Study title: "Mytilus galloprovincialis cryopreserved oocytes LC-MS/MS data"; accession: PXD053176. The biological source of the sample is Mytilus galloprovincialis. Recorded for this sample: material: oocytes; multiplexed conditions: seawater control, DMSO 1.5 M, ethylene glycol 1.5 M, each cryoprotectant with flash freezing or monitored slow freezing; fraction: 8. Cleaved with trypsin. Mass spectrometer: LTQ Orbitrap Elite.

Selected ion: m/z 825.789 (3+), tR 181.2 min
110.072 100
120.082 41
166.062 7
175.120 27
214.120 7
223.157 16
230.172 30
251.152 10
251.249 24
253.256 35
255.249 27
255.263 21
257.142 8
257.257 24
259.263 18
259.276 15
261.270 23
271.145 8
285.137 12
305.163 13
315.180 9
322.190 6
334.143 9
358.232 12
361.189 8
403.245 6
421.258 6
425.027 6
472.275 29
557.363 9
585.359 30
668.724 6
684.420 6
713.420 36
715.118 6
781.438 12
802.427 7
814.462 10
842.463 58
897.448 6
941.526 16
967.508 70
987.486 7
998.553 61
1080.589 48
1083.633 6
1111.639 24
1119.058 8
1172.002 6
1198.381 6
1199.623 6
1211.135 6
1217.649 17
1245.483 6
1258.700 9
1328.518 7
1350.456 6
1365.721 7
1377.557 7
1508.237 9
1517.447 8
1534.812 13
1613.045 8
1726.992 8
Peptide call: (+229.16)-QNLQEVGLFHLGEFVNVFR [0.99]
Formula: C112[13C]4H176N29[15N]O30
Calculated monoisotopic mass: 2474.3273 Da
Matched intensity: 66%
Backbone bonds with an ion: 15 of 18
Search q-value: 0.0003
Precursor neutral mass: 2474.345 Da
What each peak is:
- y1, 175.12
- y2, 322.19
- y3, 421.26
- y6, 781.44
- y8, 967.51
- y9, 1080.59
- y10, 1217.65
- b1, 358.23
- b2, 472.28
- b3, 585.36
- b4, 713.42
- b5, 842.46
- b6, 941.53
- b7, 998.55
- b8, 1111.64
- b9, 1258.70
- y2-NH3, 305.16
- y3-H2O, 403.25
- a3, 557.36
- a5, 814.46
- internal-VN, 214.12
- internal-HL-CO, 223.16
- internal-HL, 251.15
- internal-FH-CO, 257.14
- internal-FH, 285.14
- internal-GEF, 334.14
- internal-FVN, 361.19
- imm H, 110.07
- imm F, 120.08
- tag ion, 230.17